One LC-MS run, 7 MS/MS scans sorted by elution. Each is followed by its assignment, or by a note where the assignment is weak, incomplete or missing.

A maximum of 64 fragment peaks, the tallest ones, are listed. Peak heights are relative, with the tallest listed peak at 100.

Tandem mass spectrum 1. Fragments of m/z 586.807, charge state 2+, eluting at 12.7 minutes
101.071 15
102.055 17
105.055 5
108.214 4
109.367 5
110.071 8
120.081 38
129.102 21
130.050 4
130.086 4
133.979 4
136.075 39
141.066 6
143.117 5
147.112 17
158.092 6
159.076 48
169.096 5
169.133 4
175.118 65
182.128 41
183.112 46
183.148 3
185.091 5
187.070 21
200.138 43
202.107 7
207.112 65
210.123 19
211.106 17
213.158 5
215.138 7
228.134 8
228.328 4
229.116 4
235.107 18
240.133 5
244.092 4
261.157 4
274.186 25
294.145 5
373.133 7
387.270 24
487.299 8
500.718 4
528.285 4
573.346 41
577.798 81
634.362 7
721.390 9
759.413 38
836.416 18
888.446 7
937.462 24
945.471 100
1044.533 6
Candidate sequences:
1. QVGEE[+57.0215]WLVR - 75%
Measured neutral mass: 1171.599 Da
Annotated peaks:
101.071,a1
102.055,imm(E)
158.092,y1-NH3
159.076,int GE-CO
175.118,y1
187.070,int GE
200.138,a2
210.123,b2-H2O
211.106,b2-NH3
213.158,int LV
228.134,b2
274.186,y2
373.133,int GEE[+57.0215]
387.270,y3
573.346,y4
577.798,precursor-H2O++
759.413,y5
888.446,y6
945.471,y7
1044.533,y8

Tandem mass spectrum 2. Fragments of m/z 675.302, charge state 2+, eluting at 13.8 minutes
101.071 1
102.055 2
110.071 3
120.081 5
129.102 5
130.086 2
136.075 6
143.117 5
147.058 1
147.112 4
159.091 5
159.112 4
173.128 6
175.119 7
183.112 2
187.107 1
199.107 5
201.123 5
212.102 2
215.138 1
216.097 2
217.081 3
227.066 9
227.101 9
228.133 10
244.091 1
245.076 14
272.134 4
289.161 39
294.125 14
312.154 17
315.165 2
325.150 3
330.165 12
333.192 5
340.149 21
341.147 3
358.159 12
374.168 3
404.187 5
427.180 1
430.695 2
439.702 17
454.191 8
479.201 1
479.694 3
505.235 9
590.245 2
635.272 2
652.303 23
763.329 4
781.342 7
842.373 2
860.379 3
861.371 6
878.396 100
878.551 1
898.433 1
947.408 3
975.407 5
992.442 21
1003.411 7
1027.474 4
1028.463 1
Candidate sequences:
1. [+27.9949]-ESLNPEFTDNR - 45%
2. ES[+27.9949]LNPEFTDNR - 45%
Measured neutral mass: 1348.589 Da
Annotated peaks for the leading candidate:
102.055,imm(E)
120.081,imm(F)
173.128,int SL-CO
175.119,y1
183.112,int SL-H2O
199.107,int PE-CO
201.123,int SL
212.102,int NP
217.081,a2
227.066,b2-H2O
227.101,int PE
228.133,int LN
245.076,b2
272.134,y2-NH3
289.161,y2
315.165,int SLN
330.165,a3
340.149,b3-H2O
341.147,int NPE
358.159,b3
374.168,int PEF
404.187,y3
430.695,y7-H2O++
439.702,y7++
454.191,b4-H2O
505.235,y4
590.245,int PEFTD
635.272,y5-NH3
652.303,y5
763.329,y6-H2O
781.342,y6
860.379,y7-H2O
861.371,y7-NH3
878.396,y7
975.407,y8-NH3
992.442,y8

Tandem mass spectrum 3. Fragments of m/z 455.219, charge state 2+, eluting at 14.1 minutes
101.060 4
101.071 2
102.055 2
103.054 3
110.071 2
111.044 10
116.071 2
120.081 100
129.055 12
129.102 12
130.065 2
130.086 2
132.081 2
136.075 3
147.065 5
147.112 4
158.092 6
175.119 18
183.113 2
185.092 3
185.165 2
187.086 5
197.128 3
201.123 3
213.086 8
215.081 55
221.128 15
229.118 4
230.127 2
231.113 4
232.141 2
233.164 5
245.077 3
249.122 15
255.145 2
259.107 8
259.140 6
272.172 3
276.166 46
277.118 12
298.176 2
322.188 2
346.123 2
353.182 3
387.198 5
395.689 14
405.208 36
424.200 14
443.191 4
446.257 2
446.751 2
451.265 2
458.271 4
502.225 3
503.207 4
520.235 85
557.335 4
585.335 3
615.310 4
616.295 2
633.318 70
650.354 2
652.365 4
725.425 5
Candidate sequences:
1. [+27.9949]-TFLDETR - 85%
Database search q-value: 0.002
Measured neutral mass: 908.423 Da
Order not fixed by the main ion series: T1-F2
Annotated peaks:
102.055,a1
120.081,imm(F)
158.092,y1-NH3
175.119,y1
201.123,int LD-CO
229.118,int LD
245.077,int DE
249.122,a2
259.107,b2-H2O
259.140,y2-NH3
276.166,y2
277.118,b2
346.123,int DET
387.198,y3-H2O
405.208,y3
502.225,y4-H2O
503.207,y4-NH3
520.235,y4
615.310,y5-H2O
616.295,y5-NH3
633.318,y5

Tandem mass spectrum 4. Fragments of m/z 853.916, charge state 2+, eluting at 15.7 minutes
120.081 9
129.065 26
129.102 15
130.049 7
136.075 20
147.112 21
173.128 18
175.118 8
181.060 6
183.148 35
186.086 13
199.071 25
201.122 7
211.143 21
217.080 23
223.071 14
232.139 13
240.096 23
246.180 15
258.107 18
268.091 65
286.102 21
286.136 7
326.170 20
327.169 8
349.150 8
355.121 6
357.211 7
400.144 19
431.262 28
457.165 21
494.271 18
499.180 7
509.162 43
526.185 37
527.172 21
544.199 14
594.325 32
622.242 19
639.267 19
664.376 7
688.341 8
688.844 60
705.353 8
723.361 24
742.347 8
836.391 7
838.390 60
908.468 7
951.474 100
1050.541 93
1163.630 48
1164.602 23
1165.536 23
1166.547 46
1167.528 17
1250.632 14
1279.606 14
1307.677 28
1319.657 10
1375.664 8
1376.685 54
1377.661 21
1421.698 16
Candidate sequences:
1. [+42.0106]-NENGSLVLDEYGQVK - 90%
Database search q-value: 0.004
Measured neutral mass: 1705.817 Da
Order not fixed by the main ion series: N1-E2, G12-Q13
Annotated peaks:
129.065,a1
129.102,y1-H2O
136.075,imm(Y)
147.112,y1
173.128,int SL-CO
186.086,int GQ
201.122,int SL
246.180,y2
258.107,a2
268.091,b2-H2O
286.102,b2
349.150,int YGQ
357.211,y3-NH3
400.144,b3
431.262,y4
457.165,b4
526.185,b5-H2O
527.172,b5-NH3
544.199,b5
594.325,y5
639.267,b6-H2O
705.353,y6-H2O
723.361,y6
838.390,y7
951.474,y8
1050.541,y9
1163.630,y10
1307.677,y12

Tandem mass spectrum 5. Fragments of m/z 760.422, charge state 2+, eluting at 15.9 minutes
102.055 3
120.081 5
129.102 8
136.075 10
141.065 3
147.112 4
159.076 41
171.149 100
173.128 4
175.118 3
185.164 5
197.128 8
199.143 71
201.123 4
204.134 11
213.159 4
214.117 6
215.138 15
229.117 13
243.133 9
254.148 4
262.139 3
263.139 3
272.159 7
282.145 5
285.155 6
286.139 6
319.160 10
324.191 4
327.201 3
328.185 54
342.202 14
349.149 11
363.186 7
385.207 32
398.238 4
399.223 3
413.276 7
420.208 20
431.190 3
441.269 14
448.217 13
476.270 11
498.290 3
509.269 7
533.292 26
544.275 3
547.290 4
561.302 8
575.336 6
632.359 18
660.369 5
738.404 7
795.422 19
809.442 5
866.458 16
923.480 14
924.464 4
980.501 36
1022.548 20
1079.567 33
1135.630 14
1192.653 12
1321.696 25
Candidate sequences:
1. VVEIVNAYVLTD[+57.0215]K - 75%
Measured neutral mass: 1518.829 Da
Annotated peaks:
102.055,imm(E)
129.102,y1-H2O
136.075,imm(Y)
147.112,y1
171.149,a2
185.164,int IV-CO
197.128,int LT-H2O
199.143,b2
201.123,int VE-CO
213.159,int IV
214.117,int VN
215.138,int LT
229.117,int VE
243.133,int EI
263.139,int YV
285.155,int VNA
319.160,y2
324.191,int VEI-H2O
327.201,int IVN
328.185,b3
342.202,int VEI
349.149,int NAY
398.238,int IVNA
413.276,a4
420.208,y3
441.269,b4
448.217,int VNAY
533.292,y4
632.359,y5
795.422,y6
866.458,y7
980.501,y8
1079.567,y9
1192.653,y10
1321.696,y11

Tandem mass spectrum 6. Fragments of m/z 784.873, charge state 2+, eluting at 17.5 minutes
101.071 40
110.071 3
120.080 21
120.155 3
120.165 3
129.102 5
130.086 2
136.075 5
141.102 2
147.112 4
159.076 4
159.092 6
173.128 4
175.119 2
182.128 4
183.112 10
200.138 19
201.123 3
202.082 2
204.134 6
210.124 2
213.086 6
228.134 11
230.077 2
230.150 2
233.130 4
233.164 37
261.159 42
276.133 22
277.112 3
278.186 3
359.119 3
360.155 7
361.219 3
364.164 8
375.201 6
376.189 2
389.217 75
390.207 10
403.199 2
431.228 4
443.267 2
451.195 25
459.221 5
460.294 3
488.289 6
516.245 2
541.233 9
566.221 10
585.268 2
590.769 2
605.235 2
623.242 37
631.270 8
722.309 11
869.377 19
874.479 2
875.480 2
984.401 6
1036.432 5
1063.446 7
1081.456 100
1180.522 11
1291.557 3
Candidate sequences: unassigned
Measured neutral mass: 1567.731 Da

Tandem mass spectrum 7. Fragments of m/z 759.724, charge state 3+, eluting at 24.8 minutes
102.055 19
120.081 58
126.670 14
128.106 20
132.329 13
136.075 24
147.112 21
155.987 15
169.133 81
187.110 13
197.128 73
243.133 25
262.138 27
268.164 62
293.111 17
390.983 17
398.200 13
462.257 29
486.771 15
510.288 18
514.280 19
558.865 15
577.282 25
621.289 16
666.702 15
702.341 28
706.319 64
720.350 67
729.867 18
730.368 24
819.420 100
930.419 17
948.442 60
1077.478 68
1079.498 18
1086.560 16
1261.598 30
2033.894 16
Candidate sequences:
1. VSQYQ[+0.9840]LVPVALEELEDTVDK with an M+1 precursor - 45%
2. VSQ[+0.9840]YQLVPVALEELEDTVDK with an M+1 precursor - 45%
Measured neutral mass: 2276.150 Da (M+1 peak)
Annotated peaks for the leading candidate:
102.055,imm(E)
136.075,imm(Y)
147.112,y1
169.133,int VP-CO
187.110,b2
197.128,int VP
243.133,int Q[+0.9840]L
262.138,y2
268.164,int PVA
293.111,int YQ[+0.9840]
462.257,y4
510.288,int PVALE
577.282,y5
702.341,b6-H2O
706.319,y6
720.350,b6
819.420,b7
930.419,y8-H2O
948.442,y8
1077.478,y9
1086.560,b10
1261.598,y11

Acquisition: Species in the dataset: Dictyostelium discoideum and Salmonella enterica subsp. enterica serovar Typhimurium str. 14028S. The sample: fraction: gel slice 3. Digested with trypsin. Fragmentation by HCD; spectra measured on Q Exactive.